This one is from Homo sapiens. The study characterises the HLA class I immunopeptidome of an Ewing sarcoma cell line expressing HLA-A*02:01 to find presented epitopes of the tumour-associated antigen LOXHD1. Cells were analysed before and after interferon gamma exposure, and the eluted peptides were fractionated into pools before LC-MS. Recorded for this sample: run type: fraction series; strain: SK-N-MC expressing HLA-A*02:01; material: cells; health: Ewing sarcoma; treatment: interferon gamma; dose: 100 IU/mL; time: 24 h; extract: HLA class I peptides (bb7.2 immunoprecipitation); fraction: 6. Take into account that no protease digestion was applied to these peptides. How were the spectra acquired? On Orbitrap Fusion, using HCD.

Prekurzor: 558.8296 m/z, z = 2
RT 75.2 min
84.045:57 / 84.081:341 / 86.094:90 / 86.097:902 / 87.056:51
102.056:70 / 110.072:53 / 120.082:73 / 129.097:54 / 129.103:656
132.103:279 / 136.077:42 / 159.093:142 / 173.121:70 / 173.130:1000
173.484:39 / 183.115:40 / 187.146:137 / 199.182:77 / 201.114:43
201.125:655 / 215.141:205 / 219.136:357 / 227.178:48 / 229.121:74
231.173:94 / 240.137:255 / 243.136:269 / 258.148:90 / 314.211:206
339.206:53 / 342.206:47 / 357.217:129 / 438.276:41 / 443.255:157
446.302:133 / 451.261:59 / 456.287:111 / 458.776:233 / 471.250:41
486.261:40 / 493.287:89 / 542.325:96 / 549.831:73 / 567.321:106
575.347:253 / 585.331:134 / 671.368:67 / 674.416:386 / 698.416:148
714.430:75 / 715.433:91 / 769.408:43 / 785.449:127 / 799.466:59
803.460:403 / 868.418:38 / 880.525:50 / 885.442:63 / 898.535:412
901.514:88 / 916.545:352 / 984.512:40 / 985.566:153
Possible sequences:
1. SLLEVEKVSL [99%]
Modifications: none | Chemical formula: C50H89N11O17 | Precursor error: +0.8 ppm | Share of listed intensity explained: 77% | Bond coverage: 8 of 9 | Protein: TANK-binding kinase 1-binding protein 1 (TBKBP1, A7MCY6) | Location: 97-106 | Observed mass: 1115.645 Da | Residues whose order the peaks leave open: S1-L2
Peak assignments:
y1	132.10
y2	219.14
y4	446.30
y5	575.35
y6	674.42
y7	803.46
y8	916.55
y8++	458.78
b2	201.13
b3	314.21
b4	443.26
b5	542.33
b6	671.37
b7	799.47
b8	898.54
b9	985.57
b9++	493.29
y7-H2O	785.45
b2-H2O	183.12
b8-H2O	880.53
a2	173.13
precursor-H2O++	549.83
int. LL-CO	199.18
int. LE-CO	215.14
int. LL	227.18
int. EV	229.12
int. EK-H2O	240.14
int. LE	243.14
int. EK	258.15
int. VEK-H2O	339.21
int. LEV	342.21
int. VEK	357.22
int. VEKV	456.29
int. LEVE	471.25
int. EVEK	486.26
Imm-E-H2O	84.05
Imm-K-NH3	84.08
Imm-L/I	86.10
Imm-E	102.06